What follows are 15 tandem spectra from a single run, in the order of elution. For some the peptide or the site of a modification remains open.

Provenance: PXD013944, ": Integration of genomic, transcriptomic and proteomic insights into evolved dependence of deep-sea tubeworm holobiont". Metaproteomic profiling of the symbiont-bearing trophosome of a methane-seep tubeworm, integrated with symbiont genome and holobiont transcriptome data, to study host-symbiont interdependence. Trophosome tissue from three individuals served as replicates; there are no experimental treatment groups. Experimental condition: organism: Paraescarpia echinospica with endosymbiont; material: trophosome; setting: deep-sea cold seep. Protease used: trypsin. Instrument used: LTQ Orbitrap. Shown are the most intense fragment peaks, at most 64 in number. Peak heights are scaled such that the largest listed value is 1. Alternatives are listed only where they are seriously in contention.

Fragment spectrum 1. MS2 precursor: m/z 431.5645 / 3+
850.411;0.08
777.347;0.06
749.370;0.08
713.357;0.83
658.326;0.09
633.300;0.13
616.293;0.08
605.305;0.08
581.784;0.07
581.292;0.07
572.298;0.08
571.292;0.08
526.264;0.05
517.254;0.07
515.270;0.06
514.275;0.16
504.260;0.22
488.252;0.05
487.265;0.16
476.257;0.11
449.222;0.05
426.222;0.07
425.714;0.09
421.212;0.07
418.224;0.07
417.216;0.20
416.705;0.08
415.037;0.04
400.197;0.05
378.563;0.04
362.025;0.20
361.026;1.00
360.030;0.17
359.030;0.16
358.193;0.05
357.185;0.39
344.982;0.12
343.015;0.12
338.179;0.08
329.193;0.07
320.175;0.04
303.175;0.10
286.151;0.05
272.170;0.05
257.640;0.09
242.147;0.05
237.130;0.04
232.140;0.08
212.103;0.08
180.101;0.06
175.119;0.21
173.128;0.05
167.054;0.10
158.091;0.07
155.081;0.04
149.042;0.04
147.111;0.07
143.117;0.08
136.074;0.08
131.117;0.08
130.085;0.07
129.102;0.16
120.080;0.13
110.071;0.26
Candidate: LQTVHPETNPR selected as M+1
Match confidence: 0.99
Peak annotations: y1 +R 175.119 | y2 +P 272.170 | y4 +TN 487.265 | y5 +E 616.293 | y6 +P 713.357 | y6 2+ 357.185 | y7 +H 850.411 | y7 2+ 425.714 | b2 +LQ 242.147 | y1-NH3 158.091 | y7-H2O 2+ 416.705 | y9-NH3 2+ 517.254 | y10-NH3 2+ 581.292 | int(TVH) 338.179 | immonium H 110.071

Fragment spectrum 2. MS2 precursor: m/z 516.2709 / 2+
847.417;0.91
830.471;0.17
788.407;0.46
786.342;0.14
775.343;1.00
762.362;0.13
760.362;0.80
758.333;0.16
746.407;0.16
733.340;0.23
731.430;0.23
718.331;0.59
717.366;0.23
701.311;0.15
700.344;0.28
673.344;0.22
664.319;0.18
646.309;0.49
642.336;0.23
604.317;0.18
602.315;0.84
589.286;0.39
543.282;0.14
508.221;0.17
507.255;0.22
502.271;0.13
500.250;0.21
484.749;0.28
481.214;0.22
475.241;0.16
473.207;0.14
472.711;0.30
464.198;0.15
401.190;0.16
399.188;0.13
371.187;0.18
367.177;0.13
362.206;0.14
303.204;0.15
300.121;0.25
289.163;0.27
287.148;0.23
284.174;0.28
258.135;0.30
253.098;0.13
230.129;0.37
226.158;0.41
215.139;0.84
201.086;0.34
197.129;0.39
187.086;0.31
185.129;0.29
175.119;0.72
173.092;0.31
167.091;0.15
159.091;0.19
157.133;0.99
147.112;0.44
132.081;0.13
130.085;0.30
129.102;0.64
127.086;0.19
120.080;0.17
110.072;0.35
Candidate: EIANTFAHK selected as M+1
Match confidence: 0.80
Peak annotations: y1 +K 147.112 | y2 +H 284.174 | y4 +FA 502.271 | y6 +NT 717.366 | y7 +A 788.407 | y1-H2O 129.102 | y1-NH3 130.085 | y6-NH3 700.344 | a2 215.139 | prec-NH3 2+ 507.255 | immonium H 110.072 | immonium F 120.080

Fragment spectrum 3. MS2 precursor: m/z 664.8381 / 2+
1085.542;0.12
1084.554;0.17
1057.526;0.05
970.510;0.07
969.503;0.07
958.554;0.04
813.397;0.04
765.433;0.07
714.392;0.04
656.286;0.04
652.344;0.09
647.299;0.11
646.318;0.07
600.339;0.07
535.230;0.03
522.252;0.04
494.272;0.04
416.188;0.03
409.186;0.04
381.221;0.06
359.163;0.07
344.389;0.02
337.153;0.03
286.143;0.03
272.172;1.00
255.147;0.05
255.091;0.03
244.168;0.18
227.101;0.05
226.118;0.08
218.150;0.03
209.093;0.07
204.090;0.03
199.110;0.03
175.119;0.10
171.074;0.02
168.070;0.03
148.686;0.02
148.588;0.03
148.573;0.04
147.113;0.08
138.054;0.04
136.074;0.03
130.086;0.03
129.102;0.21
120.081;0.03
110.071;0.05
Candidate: DKDGFLAEAHPK selected as M+1
Match confidence: 0.99
Peak annotations: y1 +K 147.113 | y2 +P 244.168 | y3 +H 381.221 | y6 +AEA 652.344 | y7 +L 765.433 | y9 +GF 969.503 | y10 +D 1084.554 | b3 +DKD 359.163 | b4 +G 416.188 | y1-H2O 129.102 | y1-NH3 130.086 | b2-H2O 226.118 | b2-NH3 227.101 | int(AEAH) 409.186 | immonium H 110.071 | immonium F 120.081 | y9 isotope 970.510

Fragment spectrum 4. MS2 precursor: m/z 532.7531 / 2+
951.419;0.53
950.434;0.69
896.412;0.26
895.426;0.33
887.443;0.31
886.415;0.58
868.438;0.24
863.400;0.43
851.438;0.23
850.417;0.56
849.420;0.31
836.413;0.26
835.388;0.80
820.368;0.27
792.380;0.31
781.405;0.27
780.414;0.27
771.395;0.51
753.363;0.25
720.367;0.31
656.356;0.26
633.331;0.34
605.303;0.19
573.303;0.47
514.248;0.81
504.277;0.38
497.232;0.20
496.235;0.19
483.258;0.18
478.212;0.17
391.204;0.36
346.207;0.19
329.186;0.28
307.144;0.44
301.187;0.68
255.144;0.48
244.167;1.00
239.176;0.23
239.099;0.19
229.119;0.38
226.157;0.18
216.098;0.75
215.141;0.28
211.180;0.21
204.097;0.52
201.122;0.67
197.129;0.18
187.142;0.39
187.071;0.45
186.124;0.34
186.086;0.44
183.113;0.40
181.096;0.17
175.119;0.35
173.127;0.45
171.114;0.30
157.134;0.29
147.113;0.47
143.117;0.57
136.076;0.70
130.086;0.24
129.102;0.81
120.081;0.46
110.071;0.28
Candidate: LDDSELM(ox)PK selected as M+1
Match confidence: 0.99
Peak annotations: y1 +K 147.113 | y2 +P 244.167 | y3 +M(ox) 391.204 | y4 +L 504.277 | y5 +E 633.331 | y6 +S 720.367 | y7 +D 835.388 | b2 +LD 229.119 | y1-H2O 129.102 | y1-NH3 130.086 | y2-H2O 226.157 | y7-CH4SO 771.395 | y8-CH4SO 886.415 | a2 201.122

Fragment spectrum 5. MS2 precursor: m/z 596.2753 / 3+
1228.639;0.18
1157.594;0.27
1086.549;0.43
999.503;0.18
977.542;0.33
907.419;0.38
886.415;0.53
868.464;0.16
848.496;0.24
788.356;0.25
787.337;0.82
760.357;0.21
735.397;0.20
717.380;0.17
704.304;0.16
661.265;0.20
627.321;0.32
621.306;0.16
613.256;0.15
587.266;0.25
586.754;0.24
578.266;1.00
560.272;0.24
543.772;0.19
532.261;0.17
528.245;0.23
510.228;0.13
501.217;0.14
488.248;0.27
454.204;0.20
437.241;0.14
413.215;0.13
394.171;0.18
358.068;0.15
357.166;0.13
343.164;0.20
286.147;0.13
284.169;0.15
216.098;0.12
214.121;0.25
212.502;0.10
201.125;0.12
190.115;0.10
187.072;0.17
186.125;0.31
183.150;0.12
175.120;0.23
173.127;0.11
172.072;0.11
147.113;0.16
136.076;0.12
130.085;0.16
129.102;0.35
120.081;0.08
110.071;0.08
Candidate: AGNEGEAASLVC(cam)VDEHK selected as M+1
Match confidence: 0.99
Peak annotations: y1 +K 147.113 | y2 +H 284.169 | y3 +E 413.215 | y4 +D 528.245 | y5 +V 627.321 | y6 2+ +C(cam) 394.171 | y7 +V 886.415 | y8 +L 999.503 | y9 +S 1086.549 | y9 2+ 543.772 | y10 +A 1157.594 | b9 787.337 | y1-H2O 129.102 | y1-NH3 130.085 | y4-H2O 510.228 | immonium H 110.071

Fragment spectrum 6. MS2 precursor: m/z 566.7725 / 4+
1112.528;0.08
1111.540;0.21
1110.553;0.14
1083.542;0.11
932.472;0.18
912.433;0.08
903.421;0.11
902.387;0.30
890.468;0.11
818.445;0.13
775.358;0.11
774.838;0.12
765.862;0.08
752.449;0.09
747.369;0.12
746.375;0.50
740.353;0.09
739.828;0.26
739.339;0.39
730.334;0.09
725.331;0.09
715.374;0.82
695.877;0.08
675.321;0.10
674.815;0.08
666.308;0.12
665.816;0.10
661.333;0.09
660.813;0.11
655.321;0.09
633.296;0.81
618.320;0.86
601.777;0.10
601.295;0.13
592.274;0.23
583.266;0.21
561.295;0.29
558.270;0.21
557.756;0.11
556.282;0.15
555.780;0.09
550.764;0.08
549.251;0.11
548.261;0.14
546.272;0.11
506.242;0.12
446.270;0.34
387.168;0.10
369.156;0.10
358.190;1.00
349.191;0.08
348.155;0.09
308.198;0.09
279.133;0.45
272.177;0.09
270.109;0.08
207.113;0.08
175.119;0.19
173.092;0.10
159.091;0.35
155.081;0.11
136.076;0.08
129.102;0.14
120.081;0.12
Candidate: none found

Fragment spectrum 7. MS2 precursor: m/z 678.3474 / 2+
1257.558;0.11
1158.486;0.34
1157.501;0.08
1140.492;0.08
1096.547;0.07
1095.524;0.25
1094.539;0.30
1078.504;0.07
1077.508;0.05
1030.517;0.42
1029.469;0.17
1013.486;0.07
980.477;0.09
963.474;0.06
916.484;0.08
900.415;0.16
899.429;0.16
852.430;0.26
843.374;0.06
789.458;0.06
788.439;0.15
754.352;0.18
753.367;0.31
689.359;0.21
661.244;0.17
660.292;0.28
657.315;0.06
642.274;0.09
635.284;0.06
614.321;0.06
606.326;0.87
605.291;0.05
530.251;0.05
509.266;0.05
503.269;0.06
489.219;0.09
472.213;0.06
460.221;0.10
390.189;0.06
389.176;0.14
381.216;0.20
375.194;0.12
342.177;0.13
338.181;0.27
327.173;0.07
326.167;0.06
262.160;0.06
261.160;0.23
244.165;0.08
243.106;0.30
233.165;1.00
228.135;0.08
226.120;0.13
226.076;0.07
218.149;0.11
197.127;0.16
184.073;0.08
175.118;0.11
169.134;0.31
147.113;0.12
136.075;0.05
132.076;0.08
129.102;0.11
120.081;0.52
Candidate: FINQVMPQYSK selected as M+1
Match confidence: 0.99
Peak annotations: y1 +K 147.113 | y6 753.367 | y7 +V 852.430 | y8 +Q 980.477 | y9 +N 1094.539 | b2 +FI 261.160 | b4 +NQ 503.269 | y1-H2O 129.102 | y5-NH3 605.291 | y8-NH3 963.474 | y9-NH3 1077.508 | a2 233.165 | int(NQV) 342.177 | immonium F 120.081 | immonium Y 136.075 | y9-NH3 isotope 1078.504

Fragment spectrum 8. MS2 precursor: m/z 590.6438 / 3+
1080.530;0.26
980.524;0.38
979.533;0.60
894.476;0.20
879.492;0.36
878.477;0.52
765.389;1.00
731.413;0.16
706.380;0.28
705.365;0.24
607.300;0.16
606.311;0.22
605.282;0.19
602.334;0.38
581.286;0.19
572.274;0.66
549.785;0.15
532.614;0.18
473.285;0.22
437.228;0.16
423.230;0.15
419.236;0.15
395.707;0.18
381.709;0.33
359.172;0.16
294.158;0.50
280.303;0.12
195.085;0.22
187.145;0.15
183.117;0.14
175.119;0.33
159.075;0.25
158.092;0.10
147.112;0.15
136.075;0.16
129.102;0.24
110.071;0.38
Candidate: VGHVM(ox)LHTLYEQGIR selected as M+1
Match confidence: 0.98
Peak annotations: y1 +R 175.119 | y4 +QGI 473.285 | y5 +E 602.334 | y6 +Y 765.389 | y7 +L 878.477 | y8 +T 979.533 | b3 +VGH 294.158 | b7 2+ 395.707 | y1-NH3 158.092 | y9-H2O 2+ 549.785 | b8-H2O 2+ 437.228 | a2 129.102 | immonium H 110.071 | immonium Y 136.075

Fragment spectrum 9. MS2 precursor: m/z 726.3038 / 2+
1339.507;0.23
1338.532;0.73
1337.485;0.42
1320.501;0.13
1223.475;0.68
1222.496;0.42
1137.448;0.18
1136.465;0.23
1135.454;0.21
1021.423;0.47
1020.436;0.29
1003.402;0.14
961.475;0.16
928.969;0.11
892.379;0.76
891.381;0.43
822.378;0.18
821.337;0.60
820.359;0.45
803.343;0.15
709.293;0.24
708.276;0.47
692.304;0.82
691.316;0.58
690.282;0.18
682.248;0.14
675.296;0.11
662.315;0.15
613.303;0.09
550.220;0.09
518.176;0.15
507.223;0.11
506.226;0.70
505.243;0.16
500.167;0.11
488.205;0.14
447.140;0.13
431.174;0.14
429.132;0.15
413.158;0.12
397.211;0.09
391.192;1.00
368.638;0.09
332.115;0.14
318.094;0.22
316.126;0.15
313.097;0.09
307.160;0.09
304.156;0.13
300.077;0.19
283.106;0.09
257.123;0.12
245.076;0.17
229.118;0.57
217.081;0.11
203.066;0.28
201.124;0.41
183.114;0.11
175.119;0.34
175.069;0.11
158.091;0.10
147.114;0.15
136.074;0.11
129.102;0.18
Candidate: IDSDEAEWN(deam)SER
Match confidence: 0.85
Other candidates: IDSDEAEWNSER selected as M+1 [0.10]
Peak annotations, taking the likeliest candidate: y1 +R 175.119 | y2 +E 304.156 | y3 +S 391.192 | y4 +N(deam) 506.226 | y5 +W 692.304 | y6 +E 821.337 | y7 +A 892.379 | y8 +E 1021.423 | y9 +D 1136.465 | y10 +S 1223.475 | y11 +D 1338.532 | b2 +ID 229.118 | b4 +SD 431.174 | y1-NH3 158.091 | y4-H2O 488.205 | y6-H2O 803.343 | y8-H2O 1003.402 | y11-H2O 1320.501 | a2 201.124 | int(DS) 203.066 | int(SE) 217.081 | int(DE) 245.076 | int(EW) 316.126 | int(DSD) 318.094

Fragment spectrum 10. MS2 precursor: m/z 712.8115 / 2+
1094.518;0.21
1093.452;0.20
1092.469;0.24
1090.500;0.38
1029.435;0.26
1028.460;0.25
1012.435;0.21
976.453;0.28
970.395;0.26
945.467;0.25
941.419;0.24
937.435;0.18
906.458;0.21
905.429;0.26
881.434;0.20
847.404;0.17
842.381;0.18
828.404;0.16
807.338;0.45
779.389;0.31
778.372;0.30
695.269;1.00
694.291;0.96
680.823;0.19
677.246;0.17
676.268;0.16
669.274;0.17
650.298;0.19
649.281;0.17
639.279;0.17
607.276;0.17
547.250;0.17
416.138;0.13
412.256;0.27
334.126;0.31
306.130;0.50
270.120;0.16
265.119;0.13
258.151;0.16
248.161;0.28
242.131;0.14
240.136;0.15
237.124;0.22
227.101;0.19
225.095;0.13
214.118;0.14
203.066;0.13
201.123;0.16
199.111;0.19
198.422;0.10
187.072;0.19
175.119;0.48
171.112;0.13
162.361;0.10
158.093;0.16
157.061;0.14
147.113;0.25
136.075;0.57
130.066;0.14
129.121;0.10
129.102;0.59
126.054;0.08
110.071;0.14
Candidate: M(ox)WNADGELQDTK selected as M+1
Match confidence: 0.60
Other candidates: MW(ox)NADGELQDTK selected as M+1 [0.05]
Peak annotations, taking the likeliest candidate: y1 +K 147.113 | y2 +T 248.161 | y8 905.429 | y9 +A 976.453 | y10 +N 1090.500 | b2 +M(ox)W 334.126 | y1-H2O 129.102 | a2 306.130

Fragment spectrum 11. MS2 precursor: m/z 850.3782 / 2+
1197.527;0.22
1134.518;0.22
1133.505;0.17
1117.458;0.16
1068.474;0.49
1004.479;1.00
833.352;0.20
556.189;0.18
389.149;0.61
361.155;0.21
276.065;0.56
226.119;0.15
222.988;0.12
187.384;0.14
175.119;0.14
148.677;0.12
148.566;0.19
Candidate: C(cam)DILEPATM(ox)QGYER selected as M+1
Match confidence: 0.90
Peak annotations: y1 +R 175.119 | y9 1068.474 | y10 +E 1197.527 | b2 +C(cam)D 276.065 | b3 +I 389.149 | y9-CH4SO 1004.479 | a3 361.155

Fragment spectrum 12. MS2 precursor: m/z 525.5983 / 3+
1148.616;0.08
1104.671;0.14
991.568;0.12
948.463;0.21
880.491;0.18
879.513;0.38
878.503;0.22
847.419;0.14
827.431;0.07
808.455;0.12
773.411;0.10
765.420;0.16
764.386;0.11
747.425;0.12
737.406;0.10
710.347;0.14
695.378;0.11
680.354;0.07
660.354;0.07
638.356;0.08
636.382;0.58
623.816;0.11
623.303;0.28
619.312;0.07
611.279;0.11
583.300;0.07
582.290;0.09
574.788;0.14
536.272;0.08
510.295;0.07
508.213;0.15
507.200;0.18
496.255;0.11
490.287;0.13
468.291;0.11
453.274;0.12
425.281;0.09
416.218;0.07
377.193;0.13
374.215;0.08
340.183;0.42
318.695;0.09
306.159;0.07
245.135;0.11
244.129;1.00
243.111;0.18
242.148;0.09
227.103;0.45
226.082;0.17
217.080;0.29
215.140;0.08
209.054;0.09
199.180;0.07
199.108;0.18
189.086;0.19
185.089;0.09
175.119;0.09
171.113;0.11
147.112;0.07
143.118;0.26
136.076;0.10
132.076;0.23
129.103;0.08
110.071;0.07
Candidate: SEIPSITHVDYSAR
Match confidence: 0.99
Peak annotations: y1 +R 175.119 | y4 +YSA 496.255 | y5 +D 611.279 | y6 +V 710.347 | y7 +H 847.419 | y8 +T 948.463 | y10 2+ +SI 574.788 | y11 2+ +P 623.303 | b2 +SE 217.080 | a2 189.086 | immonium H 110.071 | immonium Y 136.076

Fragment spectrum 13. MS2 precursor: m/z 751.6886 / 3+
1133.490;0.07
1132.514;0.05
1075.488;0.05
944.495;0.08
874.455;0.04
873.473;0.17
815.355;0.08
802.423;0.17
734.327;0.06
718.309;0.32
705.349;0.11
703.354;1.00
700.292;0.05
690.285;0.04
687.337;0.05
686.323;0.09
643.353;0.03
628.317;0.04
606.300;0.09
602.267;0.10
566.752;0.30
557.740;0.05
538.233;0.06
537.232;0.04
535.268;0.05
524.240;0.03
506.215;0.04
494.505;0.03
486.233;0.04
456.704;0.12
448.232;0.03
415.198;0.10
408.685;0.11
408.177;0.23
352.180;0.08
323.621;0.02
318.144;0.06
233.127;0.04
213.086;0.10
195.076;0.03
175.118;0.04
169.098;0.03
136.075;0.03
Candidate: EMLNDYPPYGQAAVPASC(cam)LR selected as M+1
Match confidence: 0.90
Peak annotations: y1 +R 175.118 | y3 +C(cam)L 448.232 | y4 +S 535.268 | y5 +A 606.300 | y6 +P 703.354 | y6 2+ 352.180 | y7 +V 802.423 | y9 +AA 944.495 | y6-NH3 686.323 | int(PA) 169.098 | int(PYG) 318.144 | int(PPYG) 415.198 | immonium Y 136.075

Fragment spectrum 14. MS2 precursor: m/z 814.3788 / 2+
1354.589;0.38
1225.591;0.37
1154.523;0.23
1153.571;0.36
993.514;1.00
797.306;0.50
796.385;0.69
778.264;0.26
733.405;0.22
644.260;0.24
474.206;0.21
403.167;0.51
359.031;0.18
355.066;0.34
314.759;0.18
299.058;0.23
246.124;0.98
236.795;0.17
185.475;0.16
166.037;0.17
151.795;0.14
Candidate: C(cam)LEAC(cam)PYFLNPSR selected as M+1
Match confidence: 0.85
Peak annotations: y6 733.405 | y8 +PY 993.514 | y9 +C(cam) 1153.571 | b3 +C(cam)LE 403.167 | b4 +A 474.206 | b9 1154.523 | a2 246.124

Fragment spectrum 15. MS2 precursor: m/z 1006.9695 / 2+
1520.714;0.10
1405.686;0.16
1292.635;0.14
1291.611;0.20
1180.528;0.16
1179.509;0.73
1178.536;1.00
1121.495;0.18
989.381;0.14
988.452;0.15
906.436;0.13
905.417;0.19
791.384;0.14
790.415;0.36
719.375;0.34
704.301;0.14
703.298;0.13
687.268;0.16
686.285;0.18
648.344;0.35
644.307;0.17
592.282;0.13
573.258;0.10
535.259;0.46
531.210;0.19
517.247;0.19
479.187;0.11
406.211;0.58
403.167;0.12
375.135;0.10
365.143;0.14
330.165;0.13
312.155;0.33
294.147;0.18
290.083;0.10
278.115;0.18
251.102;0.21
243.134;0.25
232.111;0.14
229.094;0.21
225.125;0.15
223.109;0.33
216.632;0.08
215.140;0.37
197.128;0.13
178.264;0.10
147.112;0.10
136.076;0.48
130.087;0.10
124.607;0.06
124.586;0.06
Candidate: ELSYNNIGDTDAALEC(cam)VK selected as M+1
Match confidence: 0.99
Peak annotations: y1 +K 147.112 | y3 +C(cam)V 406.211 | y4 +E 535.259 | y5 +L 648.344 | y6 +A 719.375 | y7 +A 790.415 | y10 +DTD 1121.495 | y11 +G 1178.536 | y12 +I 1291.611 | y13 +N 1405.686 | b2 +EL 243.134 | b3 +S 330.165 | y1-NH3 130.087 | y4-H2O 517.247 | b2-H2O 225.125 | b3-H2O 312.155 | b6-H2O 703.298 | b6-NH3 704.301 | b9-H2O 988.452 | a2 215.140 | int(SY-CO) 223.109 | int(NN) 229.094 | int(SY) 251.102 | int(YN) 278.115 | int(EC(cam)) 290.083 | int(SYN) 365.143 | int(LEC(cam)) 403.167 | int(SYNN) 479.187 | immonium Y 136.076